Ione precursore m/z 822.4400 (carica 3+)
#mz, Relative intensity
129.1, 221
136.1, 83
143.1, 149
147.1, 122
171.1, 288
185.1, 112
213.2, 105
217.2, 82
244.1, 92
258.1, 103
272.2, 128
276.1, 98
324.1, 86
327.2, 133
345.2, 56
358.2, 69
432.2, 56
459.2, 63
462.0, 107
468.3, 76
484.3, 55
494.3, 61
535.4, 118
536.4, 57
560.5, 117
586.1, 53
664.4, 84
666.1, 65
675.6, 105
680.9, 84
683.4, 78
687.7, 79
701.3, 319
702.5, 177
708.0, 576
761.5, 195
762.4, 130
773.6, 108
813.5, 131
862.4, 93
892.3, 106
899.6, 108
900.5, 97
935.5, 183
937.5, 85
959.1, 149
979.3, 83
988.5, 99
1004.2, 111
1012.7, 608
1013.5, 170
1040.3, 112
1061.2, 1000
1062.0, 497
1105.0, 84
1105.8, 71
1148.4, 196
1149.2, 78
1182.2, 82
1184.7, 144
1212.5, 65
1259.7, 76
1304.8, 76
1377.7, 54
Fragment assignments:
| m/z | ion |
|---|---|
| 147.1 | y1 |
| 535.4 | y4 |
| 664.4 | y5 |
| 761.5 | y6 |
| 862.4 | y7 |
| 432.2 | y7^2 |
| 899.6 | y15^2 |
| 1012.7 | y17^2 |
| 675.6 | y17^3 |
| 1061.2 | y18^2 |
| 708.0 | y18^3 |
| 1105.0 | y19^2 |
| 1148.4 | y20^2 |
| 171.1 | b2 |
| 258.1 | b3 |
| 345.2 | b4 |
| 129.1 | y1-H2O |
| 327.2 | b4-H2O |
| 143.1 | a2 |
Candidates:
1. VASSPPEFQFGLTNKTPEFLKK [secure, 99%]
Modified residues: none
Molecular formula: C115H177N27O33
Calculated monoisotopic mass: 2464.3002 Da
Error: -0.8 ppm
Share of listed intensity explained: 46%
Bond coverage: 10 of 21
Neutral mass: 2464.298 Da

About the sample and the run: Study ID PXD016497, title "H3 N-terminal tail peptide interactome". Derived from Xenopus laevis. Conditions of this sample: material: egg extract; extract: biotinylated H3.3 N-terminal tail peptide pull-down, streptavidin beads. The digest was prepared with trypsin. Mass spectrometer Orbitrap Fusion, fragmentation HCD. The fragment scans are low resolution (about ±0.5 m/z).